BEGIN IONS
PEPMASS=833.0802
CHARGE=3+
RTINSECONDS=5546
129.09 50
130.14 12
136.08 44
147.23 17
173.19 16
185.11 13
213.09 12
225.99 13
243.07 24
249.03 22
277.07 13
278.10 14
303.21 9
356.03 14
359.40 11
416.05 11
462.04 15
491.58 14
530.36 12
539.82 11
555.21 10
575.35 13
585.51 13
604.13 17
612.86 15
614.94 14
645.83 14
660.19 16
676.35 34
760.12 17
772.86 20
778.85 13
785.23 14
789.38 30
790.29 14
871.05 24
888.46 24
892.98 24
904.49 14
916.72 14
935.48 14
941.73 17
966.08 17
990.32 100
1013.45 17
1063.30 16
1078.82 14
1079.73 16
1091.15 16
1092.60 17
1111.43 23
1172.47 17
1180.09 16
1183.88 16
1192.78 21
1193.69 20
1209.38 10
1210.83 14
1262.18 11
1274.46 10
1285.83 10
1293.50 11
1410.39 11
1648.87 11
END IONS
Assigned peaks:
y2 +QR	303.21
y3 +L	416.05
y5 +EM	676.35
y6 +L	789.38
y7 +V	888.46
y11²⁺	660.19
y15²⁺	892.98
y16²⁺ +P	941.73
y17²⁺ +P	990.32
y19²⁺ +NQ	1111.43
y20²⁺ +Y	1192.78
b2 +IY	277.07
a2	249.03
immonium Y	136.08
y6 13C	790.29
Call: IYNQPPHPTMSVDEVLEMLQR
Confidence in the match: secure, 99%
Other contenders: none close
Modifications: none | Formula: C109H173N29O34S2 | Theoretical neutral mass: 2496.2141 Da | Mass error: +1.9 ppm | Intensity explained: 35% | Backbone bonds with an ion: 11 of 20 | Measured neutral mass: 2496.219 Da

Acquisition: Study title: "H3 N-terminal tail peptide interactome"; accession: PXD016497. Taxon: Xenopus laevis. Digestion enzyme: trypsin. The measurements used Orbitrap Fusion as the mass spectrometer and HCD for fragmentation. Low-resolution MS/MS; allow 0.5 m/z on fragment masses.